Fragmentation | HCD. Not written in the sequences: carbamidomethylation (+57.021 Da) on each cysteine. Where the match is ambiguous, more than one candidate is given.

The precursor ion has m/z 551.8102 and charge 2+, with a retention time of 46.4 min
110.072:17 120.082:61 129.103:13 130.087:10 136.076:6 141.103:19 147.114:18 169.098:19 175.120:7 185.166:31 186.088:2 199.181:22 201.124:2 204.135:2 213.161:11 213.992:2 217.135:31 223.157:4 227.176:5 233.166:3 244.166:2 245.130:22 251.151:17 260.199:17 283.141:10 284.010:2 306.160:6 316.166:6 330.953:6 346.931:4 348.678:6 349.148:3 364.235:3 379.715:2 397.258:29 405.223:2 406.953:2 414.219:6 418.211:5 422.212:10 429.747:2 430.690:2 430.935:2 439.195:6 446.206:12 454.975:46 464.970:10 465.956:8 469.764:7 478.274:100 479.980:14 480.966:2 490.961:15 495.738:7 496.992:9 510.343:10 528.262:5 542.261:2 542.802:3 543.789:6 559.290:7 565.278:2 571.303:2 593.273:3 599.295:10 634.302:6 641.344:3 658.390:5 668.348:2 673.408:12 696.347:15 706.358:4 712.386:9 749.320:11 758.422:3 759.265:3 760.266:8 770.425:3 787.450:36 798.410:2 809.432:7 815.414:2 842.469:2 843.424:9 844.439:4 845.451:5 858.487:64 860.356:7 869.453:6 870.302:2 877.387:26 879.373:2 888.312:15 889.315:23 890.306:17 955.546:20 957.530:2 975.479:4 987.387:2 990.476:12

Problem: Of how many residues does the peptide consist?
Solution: 9 residues.

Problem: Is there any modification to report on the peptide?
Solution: No modification to report.

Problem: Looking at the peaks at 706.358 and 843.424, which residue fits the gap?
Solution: The distance between the peaks is 137.066, which fits the residue mass of histidine (H), 137.059.

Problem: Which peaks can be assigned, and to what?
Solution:
147.114 y1
260.199 y2
397.258 y3
510.343 y4
673.408 y5
787.450 y6
858.487 y7
429.747 y7++
955.546 y8
478.274 y8++
245.130 b2
316.166 b3
593.273 b5
706.358 b6
843.424 b7
422.212 b7++
129.103 y1-H2O
130.087 y1-NH3
770.425 y6-NH3
469.764 y8-NH3++
217.135 a2
565.278 a5
542.802 prec-H2O++
141.103 int PA-CO
169.098 int PA
186.088 int AN
223.157 int IH-CO
251.151 int IH
283.141 int PAN
364.235 int IHL
414.219 int YIH
446.206 int PANY
528.262 int NYIH
559.290 int PANYI
696.347 int PANYIH
110.072 immonium H
120.082 immonium F
136.076 immonium Y

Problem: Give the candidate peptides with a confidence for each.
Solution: FPANYIHLK
Estimated probability: 0.99

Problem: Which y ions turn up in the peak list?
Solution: y1, y2, y3, y4, y5, y6, y7 and y8.

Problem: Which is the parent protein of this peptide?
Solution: Dedicator of cytokinesis protein 3 (DOCK3, Q8IZD9), residues 57 to 65.

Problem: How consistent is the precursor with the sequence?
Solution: Using the theoretical m/z of 551.8058, one obtains an error of +7.9 ppm.